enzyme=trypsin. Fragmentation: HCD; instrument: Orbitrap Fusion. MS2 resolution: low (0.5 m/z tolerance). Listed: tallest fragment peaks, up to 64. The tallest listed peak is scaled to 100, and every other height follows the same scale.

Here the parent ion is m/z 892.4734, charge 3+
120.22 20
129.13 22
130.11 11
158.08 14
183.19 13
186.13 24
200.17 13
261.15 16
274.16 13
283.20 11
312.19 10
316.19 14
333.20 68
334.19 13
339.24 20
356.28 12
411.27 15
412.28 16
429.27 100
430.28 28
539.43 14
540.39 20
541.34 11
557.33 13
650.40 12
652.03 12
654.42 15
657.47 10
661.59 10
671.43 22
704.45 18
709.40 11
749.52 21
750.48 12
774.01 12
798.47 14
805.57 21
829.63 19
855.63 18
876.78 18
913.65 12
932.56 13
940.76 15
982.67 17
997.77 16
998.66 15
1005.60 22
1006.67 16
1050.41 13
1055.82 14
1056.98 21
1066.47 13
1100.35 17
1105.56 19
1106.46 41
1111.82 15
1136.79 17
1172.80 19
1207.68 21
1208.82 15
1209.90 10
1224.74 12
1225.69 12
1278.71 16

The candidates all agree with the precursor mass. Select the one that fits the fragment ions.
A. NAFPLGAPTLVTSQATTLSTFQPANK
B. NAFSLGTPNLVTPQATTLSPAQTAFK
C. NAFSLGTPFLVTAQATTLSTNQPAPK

A: NAFPLGAPTLVTSQATTLSTFQPANK.

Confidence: confident
Peak identities: 261.15 y2 | 429.27 y4 | 557.33 y5 | 704.45 y6 | 805.57 y7 | 1005.60 y9 | 1106.46 y10 | 1207.68 y11 | 1278.71 y12 | 186.13 b2 | 333.20 b3 | 671.43 b7 | 982.67 b10 | 129.13 y1-H2O | 411.27 y4-H2O | 316.19 b3-NH3 | 654.42 b7-NH3 | 412.28 b4-H2O or y4-NH3 | 120.22 Imm-F | 1006.67 y9 13C | 1208.82 y11 13C